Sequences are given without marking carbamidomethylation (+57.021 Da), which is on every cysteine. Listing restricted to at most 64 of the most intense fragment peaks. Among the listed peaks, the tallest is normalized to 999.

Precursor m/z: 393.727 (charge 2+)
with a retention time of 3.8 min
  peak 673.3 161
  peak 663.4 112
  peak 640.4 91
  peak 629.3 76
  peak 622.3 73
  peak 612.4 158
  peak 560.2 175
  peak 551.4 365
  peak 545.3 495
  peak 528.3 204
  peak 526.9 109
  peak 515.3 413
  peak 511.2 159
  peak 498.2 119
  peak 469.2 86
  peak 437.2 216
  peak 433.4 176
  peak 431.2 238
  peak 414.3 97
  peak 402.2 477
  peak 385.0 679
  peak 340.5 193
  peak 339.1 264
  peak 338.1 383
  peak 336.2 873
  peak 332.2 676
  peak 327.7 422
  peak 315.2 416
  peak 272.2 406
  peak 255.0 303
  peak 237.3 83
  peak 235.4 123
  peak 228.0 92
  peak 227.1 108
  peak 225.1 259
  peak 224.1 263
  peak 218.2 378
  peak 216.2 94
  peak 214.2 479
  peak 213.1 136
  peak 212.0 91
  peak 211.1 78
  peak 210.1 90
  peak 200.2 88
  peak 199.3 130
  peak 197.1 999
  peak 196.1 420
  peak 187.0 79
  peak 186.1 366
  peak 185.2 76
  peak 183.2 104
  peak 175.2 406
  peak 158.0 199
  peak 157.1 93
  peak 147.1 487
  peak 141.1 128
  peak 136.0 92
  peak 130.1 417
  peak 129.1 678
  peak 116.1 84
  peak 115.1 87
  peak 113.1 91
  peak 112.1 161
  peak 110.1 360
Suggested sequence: QLNVNAK, probable or KGESLPR, unlikely
PTMs: none
Matched intensity: 32%
Measured neutral mass: 785.439 Da
Residues the ladder does not order: Q1-L2
Marked peaks (best match): y1 = 147.1, y2 = 218.2, y3 = 332.2, y4 = 431.2, y4++ = 216.2, y5 = 545.3, b6 = 640.4, y1-H2O = 129.1, y4-NH3 = 414.3, b2-H2O = 224.1, b3-H2O = 338.1, b4-H2O = 437.2, b6-H2O = 622.3, a2 = 214.2, prec-H2O++ = 385.0

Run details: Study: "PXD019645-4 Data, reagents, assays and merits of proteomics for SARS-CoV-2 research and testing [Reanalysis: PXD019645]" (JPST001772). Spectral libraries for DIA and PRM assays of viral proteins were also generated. Peptides were generated by digestion with trypsin. Measurements were performed with Orbitrap Fusion Lumos as the instrument. Fragment masses are of low resolution, good to about 0.5 m/z.